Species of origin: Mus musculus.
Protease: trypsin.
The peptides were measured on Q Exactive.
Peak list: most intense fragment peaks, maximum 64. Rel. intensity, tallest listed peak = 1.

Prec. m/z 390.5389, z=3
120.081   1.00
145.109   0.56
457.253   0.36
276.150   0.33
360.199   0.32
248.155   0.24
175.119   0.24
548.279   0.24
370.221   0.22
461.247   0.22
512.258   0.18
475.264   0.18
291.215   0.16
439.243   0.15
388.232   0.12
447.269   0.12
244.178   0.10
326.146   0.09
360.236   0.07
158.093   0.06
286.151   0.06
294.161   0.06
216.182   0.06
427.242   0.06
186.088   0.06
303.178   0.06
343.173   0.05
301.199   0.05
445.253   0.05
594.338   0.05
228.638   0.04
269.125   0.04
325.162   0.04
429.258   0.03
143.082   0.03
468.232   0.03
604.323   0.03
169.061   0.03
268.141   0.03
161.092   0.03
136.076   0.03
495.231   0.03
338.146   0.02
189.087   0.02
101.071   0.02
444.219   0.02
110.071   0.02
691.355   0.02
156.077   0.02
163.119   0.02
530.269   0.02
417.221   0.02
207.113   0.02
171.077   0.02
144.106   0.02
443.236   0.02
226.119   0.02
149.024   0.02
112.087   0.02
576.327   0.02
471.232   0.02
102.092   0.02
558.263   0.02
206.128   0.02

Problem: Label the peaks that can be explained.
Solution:
175.119	y1+ +R
303.178	y2+ +Q
360.199	y3+ +G
461.247	y4+ +T
548.279	y5+ +S
244.178	b1+ +[iTRAQ4plex]-V
301.199	b2+ +G
388.232	b3+ +S
475.264	b4+ +S
158.093	y1-NH3+
286.151	y2-NH3+
343.173	y3-NH3+
443.236	y4-H2O+
444.219	y4-NH3+
530.269	y5-H2O+
370.221	b3-H2O+
457.253	b4-H2O+
604.323	b5-H2O+
691.355	b6-H2O+
216.182	a1+
360.236	a3+
447.269	a4+
161.092	internal ST-CO
171.077	internal ST-H2O
186.088	internal GQ
189.087	internal ST
101.071	imm. Q
112.087	imm. R-NH3
120.081	imm. F
145.109	cleaved tag

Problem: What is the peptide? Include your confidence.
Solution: [iTRAQ4plex]-VGSSFSTGQR
Assignment confidence: 0.99

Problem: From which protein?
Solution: Heat shock protein beta-9 (Hspb9, Q9DAM3), residues 4 to 13.

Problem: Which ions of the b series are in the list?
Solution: b1, b2, b3 and b4.

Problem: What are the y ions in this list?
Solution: y1, y2, y3, y4 and y5.

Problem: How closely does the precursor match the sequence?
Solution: The computed m/z is 390.5392; the error is therefore -0.8 ppm.